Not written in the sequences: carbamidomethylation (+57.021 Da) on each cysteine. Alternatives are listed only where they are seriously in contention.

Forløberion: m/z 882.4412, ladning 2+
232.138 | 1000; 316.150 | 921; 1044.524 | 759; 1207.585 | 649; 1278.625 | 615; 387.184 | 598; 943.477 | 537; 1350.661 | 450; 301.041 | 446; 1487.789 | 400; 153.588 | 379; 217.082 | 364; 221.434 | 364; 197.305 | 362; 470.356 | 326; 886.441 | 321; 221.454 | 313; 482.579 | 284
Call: VTDVAAYTGSPEILDGR [0.90]
Modifications: none
Formula: C76H122N20O28
Monoisotopic mass: 1762.8737 Da
Bond coverage: 6 of 16
From protein: Bifunctional purine biosynthesis protein PurH (purH, A0A0K2GBZ2)
Organism: Nitrospira moscoviensis
Precursor neutral mass: 1762.868 Da
Residues whose order the peaks leave open: V1-D3, V4-A5, G9-D15, G16-R17
Ions assigned: 232.138 is y2 | 943.477 is y9 | 1044.524 is y10 | 1207.585 is y11 | 1278.625 is y12 | 316.150 is b3 | 217.082 is internal-TD | 387.184 is internal-TDVA

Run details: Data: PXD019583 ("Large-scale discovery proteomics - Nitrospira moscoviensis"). Sample source (organism): Nitrospira moscoviensis. Recorded for this sample: run type: fraction series; strain: M-1; genome: NZ_CP011801.1; material: cells; medium: NOB mineral salts medium with nitrite; setting: membrane bioreactor, steady state; extract: soluble protein fraction, high pH reversed-phase fractionated; fraction: high pH fraction 8. Cleaved with trypsin. Spectra were acquired on Q Exactive.